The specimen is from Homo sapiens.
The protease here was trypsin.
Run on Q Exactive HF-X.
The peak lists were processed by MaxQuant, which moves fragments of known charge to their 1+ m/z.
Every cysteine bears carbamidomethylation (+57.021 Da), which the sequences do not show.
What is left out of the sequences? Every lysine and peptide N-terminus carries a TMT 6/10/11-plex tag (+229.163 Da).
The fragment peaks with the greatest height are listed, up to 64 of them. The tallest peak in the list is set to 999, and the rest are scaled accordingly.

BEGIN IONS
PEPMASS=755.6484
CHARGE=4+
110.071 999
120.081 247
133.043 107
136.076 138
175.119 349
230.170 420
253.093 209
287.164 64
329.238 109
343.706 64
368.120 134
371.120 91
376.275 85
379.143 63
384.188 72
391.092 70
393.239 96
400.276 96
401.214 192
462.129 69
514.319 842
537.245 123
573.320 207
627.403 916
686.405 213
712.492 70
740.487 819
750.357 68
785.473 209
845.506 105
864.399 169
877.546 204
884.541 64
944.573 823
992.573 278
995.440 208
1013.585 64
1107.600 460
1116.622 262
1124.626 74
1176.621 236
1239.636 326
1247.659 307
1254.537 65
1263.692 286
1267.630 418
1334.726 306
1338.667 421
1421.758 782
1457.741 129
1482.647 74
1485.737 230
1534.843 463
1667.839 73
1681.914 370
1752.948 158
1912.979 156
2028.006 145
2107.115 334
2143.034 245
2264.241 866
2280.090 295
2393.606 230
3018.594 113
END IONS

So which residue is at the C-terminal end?
Residue: arginine (R).

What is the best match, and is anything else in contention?
VANILHDDCAFLSAFGDVSKPER [very strong, 99%]

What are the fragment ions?
110.07	H immonium
120.08	F immonium
133.04	C(cam) immonium
175.12	y1
230.17	tag ion
253.09	int. HD
329.24	b1
368.12	int. HDD
379.14	int. CAF
384.19	y3-NH3
391.09	int. DDC
400.28	b2
401.21	y3
462.13	int. DDCA
514.32	b3
627.40	b4
712.49	a5
740.49	b5
845.51	y5
877.55	b6
944.57	y6
992.57	b7
1107.60	b8
1116.62	y8
1239.64	a9
1263.69	y9
1267.63	b9
1334.73	y10
1338.67	b10
1421.76	y11
1457.74	a11
1485.74	b11
1534.84	y12
1667.84	b13-H2O
1681.91	y13
1752.95	y14
1912.98	y15
2028.01	y16
2143.03	y17
2280.09	y18

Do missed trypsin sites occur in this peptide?
No missed cleavages.

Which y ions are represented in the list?
y1, y3, y5, y6, y8, y9, y10, y11, y12, y13, y14, y15, y16, y17 and y18.

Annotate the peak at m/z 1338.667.
m/z 1338.667 is assigned as b10, that is, the first 10 residues (VANILHDDCA), charge 1+.